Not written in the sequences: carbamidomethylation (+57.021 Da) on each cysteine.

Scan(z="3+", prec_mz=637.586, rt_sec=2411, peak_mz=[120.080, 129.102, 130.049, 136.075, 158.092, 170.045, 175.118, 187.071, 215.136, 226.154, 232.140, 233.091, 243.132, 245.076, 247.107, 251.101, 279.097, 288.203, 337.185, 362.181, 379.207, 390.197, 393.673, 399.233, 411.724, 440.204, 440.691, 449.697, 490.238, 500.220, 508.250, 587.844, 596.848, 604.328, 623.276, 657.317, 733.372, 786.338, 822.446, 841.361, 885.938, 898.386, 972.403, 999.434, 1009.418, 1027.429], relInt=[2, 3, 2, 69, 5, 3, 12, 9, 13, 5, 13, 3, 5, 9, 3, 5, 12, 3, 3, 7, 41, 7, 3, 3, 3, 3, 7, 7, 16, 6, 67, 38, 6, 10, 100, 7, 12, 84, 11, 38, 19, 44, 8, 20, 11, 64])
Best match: IEREES(ph)DGEYDEFGR (firm)
Mods: phosphorylation on S6 | Cleavages seen: 10 of 14 | From protein: Zinc finger Ran-binding domain-containing protein 2 (ZRANB2, O95218) | Location: 115-129
Fragment assignments: y1 at 175.118, y2 at 232.140, y3 at 379.207, y4 at 508.250, y5 at 623.276, y6 at 786.338, y6++ at 393.673, y8 at 972.403, b2 at 243.132, b3 at 399.233, b5 at 657.317, y1-NH3 at 158.092, y3-NH3 at 362.181, y4-H2O at 490.238, b7-H3PO4 at 841.361, b8-H3PO4 at 898.386, b8-H3PO4++ at 449.697, b9-H3PO4 at 1027.429, a2 at 215.136, internal GE at 187.071, internal DE at 245.076, internal YD-CO at 251.101, internal YD at 279.097, immonium F at 120.080, immonium Y at 136.075

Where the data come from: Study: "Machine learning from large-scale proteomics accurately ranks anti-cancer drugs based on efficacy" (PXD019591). Species of origin: Homo sapiens. Proteins were proteolysed with trypsin. Measurements were performed with Q Exactive Plus as the instrument.